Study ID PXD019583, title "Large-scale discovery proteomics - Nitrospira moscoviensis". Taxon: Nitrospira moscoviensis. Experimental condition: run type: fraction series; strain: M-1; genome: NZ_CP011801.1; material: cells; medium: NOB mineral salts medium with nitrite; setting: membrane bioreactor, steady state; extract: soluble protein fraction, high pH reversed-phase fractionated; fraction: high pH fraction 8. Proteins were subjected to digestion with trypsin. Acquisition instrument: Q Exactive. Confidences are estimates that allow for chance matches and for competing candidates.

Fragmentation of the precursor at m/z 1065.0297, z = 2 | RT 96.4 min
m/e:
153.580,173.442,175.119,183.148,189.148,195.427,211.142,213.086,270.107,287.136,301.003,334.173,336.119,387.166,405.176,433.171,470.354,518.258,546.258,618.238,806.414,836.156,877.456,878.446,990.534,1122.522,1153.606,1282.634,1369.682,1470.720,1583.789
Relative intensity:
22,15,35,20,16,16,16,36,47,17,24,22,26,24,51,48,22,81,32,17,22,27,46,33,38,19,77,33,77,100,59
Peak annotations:
y(1)+ 175.119
a(2)+ 183.148
b(2)+ 211.142
internal PD 213.086
internal PDG 270.107
y(2)-NH3+ 287.136
internal DGY 336.119
internal PDGY 433.171
a(5)+ 518.258
b(5)+ 546.258
y(6)+ 806.414
y(7)+ 877.456
y(8)+ 990.534
y(9)+ 1153.606
y(10)+ 1282.634
y(11)+ 1369.682
y(12)+ 1470.720
y(13)+ 1583.789
Interpretation: LPDGYLTSEYIAQQFVER, probability 99%
Mods: none
Chemical formula: C97H145N23O31
Precursor error: -1.3 ppm
Cleavages seen: 10 of 17
Source protein: Uncharacterized protein (NITMOv2_0253, A0A0K2G7V1)
Residues: 39-56
Order not fixed by the main ion series: L1-P2, D3-Y5, Q13-E17